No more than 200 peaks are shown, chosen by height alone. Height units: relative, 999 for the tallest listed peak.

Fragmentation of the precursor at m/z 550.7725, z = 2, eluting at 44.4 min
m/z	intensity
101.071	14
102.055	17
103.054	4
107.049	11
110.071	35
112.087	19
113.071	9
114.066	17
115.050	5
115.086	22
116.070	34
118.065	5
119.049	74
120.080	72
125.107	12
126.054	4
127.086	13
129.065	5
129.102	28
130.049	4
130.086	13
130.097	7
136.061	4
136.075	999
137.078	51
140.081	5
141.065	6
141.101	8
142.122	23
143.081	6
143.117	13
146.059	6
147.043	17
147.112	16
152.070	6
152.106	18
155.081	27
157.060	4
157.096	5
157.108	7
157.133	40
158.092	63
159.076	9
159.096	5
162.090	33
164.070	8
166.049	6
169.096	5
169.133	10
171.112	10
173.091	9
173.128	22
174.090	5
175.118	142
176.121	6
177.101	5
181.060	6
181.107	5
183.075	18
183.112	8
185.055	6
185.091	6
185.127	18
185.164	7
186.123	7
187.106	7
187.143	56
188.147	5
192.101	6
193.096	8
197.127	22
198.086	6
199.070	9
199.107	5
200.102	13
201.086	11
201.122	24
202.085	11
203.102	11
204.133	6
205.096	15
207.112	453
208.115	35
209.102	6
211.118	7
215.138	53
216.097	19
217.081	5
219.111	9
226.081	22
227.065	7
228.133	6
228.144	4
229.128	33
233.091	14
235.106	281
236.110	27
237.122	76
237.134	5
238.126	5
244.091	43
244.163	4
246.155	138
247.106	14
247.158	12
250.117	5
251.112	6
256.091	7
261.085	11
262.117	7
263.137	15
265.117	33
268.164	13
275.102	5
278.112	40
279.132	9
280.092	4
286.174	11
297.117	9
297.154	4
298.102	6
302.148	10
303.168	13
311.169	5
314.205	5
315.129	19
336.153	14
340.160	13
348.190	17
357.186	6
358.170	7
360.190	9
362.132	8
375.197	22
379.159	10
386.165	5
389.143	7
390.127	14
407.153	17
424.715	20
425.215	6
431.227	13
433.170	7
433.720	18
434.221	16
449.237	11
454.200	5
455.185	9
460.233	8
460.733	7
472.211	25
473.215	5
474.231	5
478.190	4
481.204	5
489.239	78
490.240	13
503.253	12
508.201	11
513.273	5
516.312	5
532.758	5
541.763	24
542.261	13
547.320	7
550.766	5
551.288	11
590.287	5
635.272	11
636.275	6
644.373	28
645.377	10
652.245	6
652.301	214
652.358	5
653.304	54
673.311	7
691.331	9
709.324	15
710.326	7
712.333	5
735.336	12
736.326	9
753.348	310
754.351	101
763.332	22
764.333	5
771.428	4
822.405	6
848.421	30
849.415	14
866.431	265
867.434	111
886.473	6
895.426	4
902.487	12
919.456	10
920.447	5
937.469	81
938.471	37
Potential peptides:
1. YALTYNEAR (99%)
Formula: C49H73N13O16
Calculated mass: 1099.5298 Da
Intensity explained: 77%
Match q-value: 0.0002
Protein match: 40S ribosomal protein S4 (bma-rps-4, A0A1P6C990)
Protein positions: 54-62
Protein's organism: Brugia malayi
Ion assignments:
- immonium Y, 136.075
- a2+, 207.112
- y6+, 753.348
- b2+, 235.106
- y7+, 866.431
- y5+, 652.301
- y1+, 175.118
- y2+, 246.155
- y7+ isotope, 867.434
- y6+ isotope, 754.351
- y8+, 937.469
- y4+, 489.239
- int. TY-CO, 237.122
- y1-NH3+, 158.092
- int. LT-CO, 187.143
- y5+ isotope, 653.304
- int. LT, 215.138
- immonium Y isotope, 137.078
- int. NE, 244.091
- int. AL-CO, 157.133
- int. YN, 278.112
- y8+ isotope, 938.471
- a2+ isotope, 208.115
- int. TY, 265.117
- y2-NH3+, 229.128
- y7-H2O+, 848.421
- b2+ isotope, 236.110
- y4-NH3+, 472.211
- precursor-H2O++, 541.763
- int. NE-H2O, 226.081
- y3+, 375.197
- int. LT-H2O, 197.127
- y7-H2O++, 424.715
- immonium R-NH3, 112.087
- int. NE-CO, 216.097
- int. NEA, 315.129
- int. EA-H2O, 183.075
- y7++, 433.720
- int. AL, 185.127
- int. YNE, 407.153
- b3+, 348.190
- immonium E, 102.055
- y7++ isotope, 434.221
- int. TY-H2O, 247.106
- precursor-H2O++ isotope, 542.261
- y4+ isotope, 490.240
- b4-H2O+, 431.227
- int. ALT-H2O, 268.164
- y6-H2O+, 735.336
- y2+ isotope, 247.158
- int. ALT, 286.174
- int. TYNE, 508.201
- b4+, 449.237
- int. EA, 201.086
- y5-NH3+, 635.272
- y8-H2O+, 919.456
- int. TYN, 379.159
- int. EA-CO, 173.091
- y6-NH3+, 736.326
- int. NEA-H2O, 297.117
- y8-H2O++, 460.233
- int. YNE-H2O, 389.143
- y8-H2O++ isotope, 460.733
- y1-H2O+, 157.108
- y3-NH3+, 358.170
- y3-H2O+, 357.186
- y5-NH3+ isotope, 636.275
- y1+ isotope, 176.121
- y7-H2O++ isotope, 425.215
- y8-NH3+, 920.447
- int. LT-CO isotope, 188.147
- int. TY-CO isotope, 238.126
- precursor++, 550.766
- y1-NH3+ isotope, 159.096
- int. YN-CO, 250.117
- y4-NH3+ isotope, 473.215
- y2-H2O+, 228.144
- int. YNEA, 478.190

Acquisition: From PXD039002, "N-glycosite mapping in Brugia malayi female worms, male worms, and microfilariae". This sample is of Brugia malayi origin. Sample conditions: material: microfilariae; time: microfilariae; treatment: PNGase F deglycosylation in 18O water; extract: total tryptic peptides (no enrichment). Protein digestion was performed with trypsin. Spectra from Q Exactive, fragmentation method HCD.